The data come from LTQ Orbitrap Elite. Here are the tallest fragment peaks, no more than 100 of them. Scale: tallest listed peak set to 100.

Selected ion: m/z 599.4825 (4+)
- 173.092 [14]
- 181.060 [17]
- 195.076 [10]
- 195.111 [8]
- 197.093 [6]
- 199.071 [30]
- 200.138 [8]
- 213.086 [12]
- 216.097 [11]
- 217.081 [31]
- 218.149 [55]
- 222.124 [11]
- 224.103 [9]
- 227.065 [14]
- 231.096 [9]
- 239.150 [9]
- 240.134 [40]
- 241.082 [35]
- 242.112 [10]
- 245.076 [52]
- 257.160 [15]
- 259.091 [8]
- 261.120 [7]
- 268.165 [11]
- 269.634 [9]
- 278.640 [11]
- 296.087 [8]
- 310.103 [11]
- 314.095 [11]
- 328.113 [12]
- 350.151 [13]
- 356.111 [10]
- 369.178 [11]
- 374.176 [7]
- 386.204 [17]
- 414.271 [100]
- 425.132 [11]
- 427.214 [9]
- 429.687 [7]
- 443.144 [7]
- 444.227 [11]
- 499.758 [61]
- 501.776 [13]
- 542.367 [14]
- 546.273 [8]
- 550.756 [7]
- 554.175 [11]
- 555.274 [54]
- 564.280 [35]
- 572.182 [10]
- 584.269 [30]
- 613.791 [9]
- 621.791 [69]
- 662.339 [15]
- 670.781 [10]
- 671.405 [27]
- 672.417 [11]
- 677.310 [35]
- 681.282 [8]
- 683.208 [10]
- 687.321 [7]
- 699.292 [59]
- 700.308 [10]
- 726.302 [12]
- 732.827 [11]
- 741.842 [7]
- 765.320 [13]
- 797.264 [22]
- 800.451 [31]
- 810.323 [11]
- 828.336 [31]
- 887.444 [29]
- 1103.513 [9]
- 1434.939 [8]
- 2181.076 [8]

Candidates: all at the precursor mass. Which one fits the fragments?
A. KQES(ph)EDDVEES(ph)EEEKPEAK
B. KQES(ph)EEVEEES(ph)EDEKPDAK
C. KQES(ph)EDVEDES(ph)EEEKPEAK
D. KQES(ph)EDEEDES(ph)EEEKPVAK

Best fit: D

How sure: 99%
Labelled peaks: 414.271 = y4; 621.791 = y11-98(2+); 499.758 = y9-98(2+); 699.292 = b6-98; 218.149 = y2; 245.076 = internal-ED; 240.134 = b2-17; 564.280 = y10-98(2+); 241.082 = internal-EE-18; 828.336 = b7-98; 800.451 = y7; 217.081 = internal-ED-28; 584.269 = b5-98; 671.405 = y6; 797.264 = b6; 386.204 = b3; 257.160 = b2; 542.367 = y5; 227.065 = internal-ED-18; 350.151 = b6-98(2+); 726.302 = y12-18(2+); 369.178 = b3-17; 268.165 = internal-PVA; 672.417 = y6 iso1; 670.781 = y11(2+); 231.096 = internal-EE-28; 239.150 = b2-18; 259.091 = internal-EE; 200.138 = y2-18